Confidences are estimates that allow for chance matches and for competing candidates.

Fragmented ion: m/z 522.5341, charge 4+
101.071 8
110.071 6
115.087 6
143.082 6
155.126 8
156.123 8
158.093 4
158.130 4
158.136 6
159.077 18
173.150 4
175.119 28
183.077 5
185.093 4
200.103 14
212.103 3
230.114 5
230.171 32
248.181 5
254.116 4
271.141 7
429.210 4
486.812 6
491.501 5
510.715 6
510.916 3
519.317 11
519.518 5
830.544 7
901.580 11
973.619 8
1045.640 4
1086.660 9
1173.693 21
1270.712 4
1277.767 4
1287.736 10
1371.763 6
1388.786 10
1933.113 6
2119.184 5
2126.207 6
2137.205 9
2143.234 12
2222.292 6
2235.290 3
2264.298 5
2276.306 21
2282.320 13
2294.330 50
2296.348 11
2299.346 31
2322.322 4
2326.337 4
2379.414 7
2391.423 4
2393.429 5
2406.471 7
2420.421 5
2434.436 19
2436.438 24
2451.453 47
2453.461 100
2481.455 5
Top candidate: SAAQAAAQTNSNAAGK[TMT6plex]QLR [confident, 99%]
Modified residues: a TMT 6/10/11-plex tag on K16
Molecular formula: C82[13C]4H148N29[15N]O30
Precursor mass error: -0.4 ppm
Share of listed intensity explained: 29%
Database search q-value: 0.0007
Protein match: SERPINE1 mRNA-binding protein 1 (SERBP1, Q8NC51)
Location: 53-71
Measured neutral mass: 2086.107 Da
Order not fixed by the main ion series: S1-A2, Q4-A5, A6-Q8, G15-L18
Explained peaks:
- immonium Q, 101.071
- y1-NH3, 158.093
- b2, 159.077
- y1, 175.119
- internal AAG, 200.103
- b3-H2O, 212.103
- b3, 230.114
- whole tag, 230.171
- internal AAQ, 271.141
- b5, 429.210
- y7(2+), 486.812
- y5, 830.544
- y6, 901.580
- y8, 1086.660
- y9, 1173.693
- y10-NH3, 1270.712
- y10, 1287.736
- y11-NH3, 1371.763
- y11, 1388.786

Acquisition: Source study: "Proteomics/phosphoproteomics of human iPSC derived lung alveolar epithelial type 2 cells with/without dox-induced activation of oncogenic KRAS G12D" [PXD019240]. The material is from Homo sapiens. Recorded for this sample: strain: iPSC line with NKX2-1 GFP and SFTPC tdTomato reporters; material: iPSC-derived alveolar epithelial type 2 cells; genotype: doxycycline-inducible KRAS G12D in AAVS1; extract: whole proteome; tmt mix: doxycycline vs vehicle. Protein digestion was performed with trypsin. Analysis was carried out on Q Exactive HF-X. Fragment m/z values are singly charged equivalents where a charge could be assigned, and as recorded otherwise.